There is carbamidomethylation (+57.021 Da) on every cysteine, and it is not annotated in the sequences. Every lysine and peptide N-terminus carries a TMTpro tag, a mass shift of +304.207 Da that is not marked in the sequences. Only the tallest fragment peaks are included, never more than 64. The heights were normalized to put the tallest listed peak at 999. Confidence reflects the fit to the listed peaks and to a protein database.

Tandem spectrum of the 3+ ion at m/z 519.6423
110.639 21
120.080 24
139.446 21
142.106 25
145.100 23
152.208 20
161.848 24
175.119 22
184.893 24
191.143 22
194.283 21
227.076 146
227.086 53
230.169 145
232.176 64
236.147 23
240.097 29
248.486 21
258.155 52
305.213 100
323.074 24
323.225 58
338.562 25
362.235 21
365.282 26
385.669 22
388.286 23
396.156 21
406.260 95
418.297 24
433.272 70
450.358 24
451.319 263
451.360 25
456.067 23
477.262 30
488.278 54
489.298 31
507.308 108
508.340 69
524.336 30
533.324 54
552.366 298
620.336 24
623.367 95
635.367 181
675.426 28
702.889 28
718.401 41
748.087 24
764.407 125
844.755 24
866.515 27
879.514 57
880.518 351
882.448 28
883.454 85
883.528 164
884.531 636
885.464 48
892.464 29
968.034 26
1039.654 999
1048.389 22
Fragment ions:
451.319 → y1 +K
552.366 → y2 +T
406.260 → b1 +T
507.308 → b2 +T
635.367 → b3 +Q
764.407 → b4 +E
892.464 → b5 +Q
489.298 → b2-H2O
305.213 → intact tag
Proposed peptide: TTQEQLTK - 0.99
Calculated mass: 1555.9067 Da | Precursor error: -1.0 ppm | Bond coverage: 7 of 7 | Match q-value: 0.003 | Neutral mass: 1555.905 Da

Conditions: Organism(s): Rattus norvegicus. The sample: material: primary neurons. The digesting enzyme was trypsin. Spectra were acquired on Orbitrap Exploris 480. Processing: isotope clusters collapsed and converted to charge 1; other peaks left as measured.